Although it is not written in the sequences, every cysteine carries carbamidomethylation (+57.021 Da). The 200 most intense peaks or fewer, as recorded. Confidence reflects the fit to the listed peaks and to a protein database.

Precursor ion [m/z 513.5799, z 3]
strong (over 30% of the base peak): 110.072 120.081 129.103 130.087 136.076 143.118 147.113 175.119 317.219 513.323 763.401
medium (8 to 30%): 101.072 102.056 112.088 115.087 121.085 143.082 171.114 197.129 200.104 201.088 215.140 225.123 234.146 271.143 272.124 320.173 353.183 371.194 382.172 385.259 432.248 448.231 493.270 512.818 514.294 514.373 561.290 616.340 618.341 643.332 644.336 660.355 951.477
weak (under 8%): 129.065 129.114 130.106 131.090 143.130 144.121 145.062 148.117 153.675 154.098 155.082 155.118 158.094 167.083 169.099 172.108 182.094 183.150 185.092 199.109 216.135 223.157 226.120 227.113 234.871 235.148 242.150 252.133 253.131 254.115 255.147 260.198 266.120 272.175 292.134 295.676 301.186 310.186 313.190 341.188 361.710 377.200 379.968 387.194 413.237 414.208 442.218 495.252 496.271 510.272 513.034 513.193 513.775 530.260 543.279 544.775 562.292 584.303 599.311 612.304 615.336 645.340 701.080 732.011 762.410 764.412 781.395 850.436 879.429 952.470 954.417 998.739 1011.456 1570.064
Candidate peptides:
#1 GLS(+79.97)LHGAYVEDGLK	0.99
Modifications: phosphorylation on S3 | Calculated mass: 1537.7178 Da | Share of listed intensity explained: 41% | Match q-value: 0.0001 | Taxon: Neurospora crassa
Fragment annotation: 102.056 is imm. E | 110.072 is imm. H | 129.103 is y1-H2O | 130.087 is y1-NH3 | 130.106 is y1-H2O iso1 | 131.090 is y1-NH3 iso1 | 136.076 is imm. Y | 143.118 is a2 | 144.121 is a2 iso1 | 147.113 is y1 | 148.117 is y1 iso1 | 171.114 is b2 | 260.198 is y2 | 317.219 is y3 | 432.248 is y4 | 543.279 is y5-H2O | 544.775 is y10^2 | 561.290 is y5 | 562.292 is y5 iso1 | 618.341 is b7-H3PO4 | 643.332 is y6-NH3 | 660.355 is y6 | 781.395 is b8-H3PO4 | 951.477 is y9

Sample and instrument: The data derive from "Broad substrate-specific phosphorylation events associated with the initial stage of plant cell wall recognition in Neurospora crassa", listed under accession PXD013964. Sample: Neurospora crassa. Recorded for this sample: strain: FGSC 2489; genotype: wild type; medium: Vogel's salts, pre-grown on 2% sucrose; treatment: cellobiose; dose: 0.5%; time: 2 minute; extract: IMAC phosphopeptide enrichment. Protease used: trypsin. The instrument was Q Exactive.